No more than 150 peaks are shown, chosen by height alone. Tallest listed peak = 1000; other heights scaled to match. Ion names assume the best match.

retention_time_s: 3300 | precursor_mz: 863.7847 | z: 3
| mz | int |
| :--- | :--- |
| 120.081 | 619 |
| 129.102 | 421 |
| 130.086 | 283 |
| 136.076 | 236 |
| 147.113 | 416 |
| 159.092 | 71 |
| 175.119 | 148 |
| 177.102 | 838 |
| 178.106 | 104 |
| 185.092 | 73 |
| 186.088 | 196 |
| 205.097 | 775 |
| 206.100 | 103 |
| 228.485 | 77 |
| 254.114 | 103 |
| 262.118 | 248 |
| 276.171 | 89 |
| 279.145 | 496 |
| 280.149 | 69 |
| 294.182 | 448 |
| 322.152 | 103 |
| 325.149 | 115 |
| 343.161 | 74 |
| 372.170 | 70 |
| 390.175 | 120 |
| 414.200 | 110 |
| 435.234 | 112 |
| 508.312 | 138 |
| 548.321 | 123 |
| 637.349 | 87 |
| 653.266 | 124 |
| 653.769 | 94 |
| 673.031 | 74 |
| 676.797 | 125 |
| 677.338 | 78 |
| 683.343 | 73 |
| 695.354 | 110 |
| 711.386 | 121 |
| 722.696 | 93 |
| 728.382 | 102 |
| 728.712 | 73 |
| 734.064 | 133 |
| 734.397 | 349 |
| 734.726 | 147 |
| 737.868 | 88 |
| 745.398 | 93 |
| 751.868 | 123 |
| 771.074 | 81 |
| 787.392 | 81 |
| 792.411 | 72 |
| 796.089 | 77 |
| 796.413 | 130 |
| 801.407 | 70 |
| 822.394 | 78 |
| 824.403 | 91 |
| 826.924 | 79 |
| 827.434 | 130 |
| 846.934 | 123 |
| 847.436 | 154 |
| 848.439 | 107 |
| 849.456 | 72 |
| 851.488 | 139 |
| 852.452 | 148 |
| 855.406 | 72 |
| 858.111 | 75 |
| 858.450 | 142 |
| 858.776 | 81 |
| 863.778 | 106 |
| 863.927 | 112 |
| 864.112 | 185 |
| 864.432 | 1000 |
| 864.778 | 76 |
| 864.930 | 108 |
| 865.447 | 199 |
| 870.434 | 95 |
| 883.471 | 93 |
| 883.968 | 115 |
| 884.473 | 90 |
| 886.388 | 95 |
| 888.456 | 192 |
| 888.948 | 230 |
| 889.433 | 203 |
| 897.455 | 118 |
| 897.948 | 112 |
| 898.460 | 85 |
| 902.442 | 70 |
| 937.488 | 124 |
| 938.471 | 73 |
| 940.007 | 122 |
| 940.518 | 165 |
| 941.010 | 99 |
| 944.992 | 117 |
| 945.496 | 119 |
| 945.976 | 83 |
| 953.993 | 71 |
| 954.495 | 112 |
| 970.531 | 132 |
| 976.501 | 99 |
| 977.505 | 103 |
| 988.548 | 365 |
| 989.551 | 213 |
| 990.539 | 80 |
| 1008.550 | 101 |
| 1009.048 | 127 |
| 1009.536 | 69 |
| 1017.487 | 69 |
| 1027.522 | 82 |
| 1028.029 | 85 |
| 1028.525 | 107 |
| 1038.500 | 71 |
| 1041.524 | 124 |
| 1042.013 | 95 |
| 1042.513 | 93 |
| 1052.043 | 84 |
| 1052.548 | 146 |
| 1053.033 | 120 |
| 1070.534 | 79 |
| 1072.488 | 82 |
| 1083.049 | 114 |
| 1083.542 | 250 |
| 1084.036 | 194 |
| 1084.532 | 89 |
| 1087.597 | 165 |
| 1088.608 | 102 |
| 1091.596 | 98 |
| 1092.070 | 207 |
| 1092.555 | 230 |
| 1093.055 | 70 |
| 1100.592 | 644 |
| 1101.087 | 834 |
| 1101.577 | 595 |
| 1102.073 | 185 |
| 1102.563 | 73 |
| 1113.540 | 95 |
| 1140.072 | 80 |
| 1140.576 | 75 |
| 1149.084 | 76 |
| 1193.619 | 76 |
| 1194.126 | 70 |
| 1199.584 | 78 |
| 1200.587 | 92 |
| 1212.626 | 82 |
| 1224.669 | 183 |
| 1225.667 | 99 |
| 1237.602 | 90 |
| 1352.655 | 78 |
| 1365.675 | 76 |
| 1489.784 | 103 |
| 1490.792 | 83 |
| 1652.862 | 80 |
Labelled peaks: {"147.113": "y1 +K", "294.182": "y2 +F", "508.312": "y4 +TL", "637.349": "y5 +E", "851.488": "y7 +TL", "988.548": "y8 +H", "1087.597": "y9 +V", "1224.669": "y10 +H", "1489.784": "y12 +HQ", "745.398": "y12 2+", "1652.862": "y13 +Y", "826.924": "y13 2+", "883.471": "y14 2+ +L", "940.007": "y15 2+ +L", "1008.550": "y16 2+ +H", "1052.043": "y17 2+ +S", "1100.592": "y18 2+ +P", "205.097": "b2 +GF", "262.118": "b3 +G", "390.175": "b4 +Q", "824.403": "b8", "937.488": "b9 +L", "1237.602": "b11 +YH", "1365.675": "b12 +Q", "683.343": "b12 2+", "751.868": "b13 2+ +H", "801.407": "b14 2+ +V", "1041.524": "b18 2+", "129.102": "y1-H2O", "130.086": "y1-NH3", "276.171": "y2-H2O", "970.531": "y8-H2O", "1091.596": "y18-H2O 2+", "1092.070": "y18-NH3 2+", "372.170": "b4-H2O", "1083.542": "b10-NH3", "792.411": "b14-H2O 2+", "1083.049": "b19-H2O 2+", "1140.072": "b20-NH3 2+", "177.102": "a2", "796.413": "a8", "858.111": "prec-NH3 3+", "863.778": "prec 3+", "185.092": "internal-PS", "186.088": "internal-GQ", "322.152": "internal-PSH", "435.234": "internal-PSHL", "548.321": "internal-PSHLL", "711.386": "internal-PSHLLY", "120.081": "imm(F)", "136.076": "imm(Y)", "178.106": "a2 isotope", "206.100": "b2 isotope", "858.450": "prec-NH3 3+ isotope", "864.112": "prec 3+ isotope", "883.968": "y14 2+ isotope", "884.473": "y14 2+ 2nd isotope", "989.551": "y8 isotope", "1009.048": "y16 2+ isotope", "1052.548": "y17 2+ isotope", "1088.608": "y9 isotope", "1101.087": "y18 2+ isotope", "1140.576": "b20-NH3 2+ isotope", "1225.667": "y10 isotope", "1490.792": "y12 isotope"}
Suggested sequence: GFGQPSHLLYHQHVHTLETLFK
Confidence in the match: 99%
PTMs: none; Monoisotopic mass: 2588.3288 Da; Backbone bonds with an ion: 18 of 21; Taxon: Homo sapiens; Neutral mass: 2588.332 Da

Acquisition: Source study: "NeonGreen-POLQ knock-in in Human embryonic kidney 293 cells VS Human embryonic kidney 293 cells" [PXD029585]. Sampled organism(s): Homo sapiens. Experimental condition: strain: HEK-293T; material: nuclear extract; extract: mNeonGreen-Trap immunoprecipitation. Proteolysis was carried out with trypsin. Fragmentation: HCD; instrument: Orbitrap Exploris 480.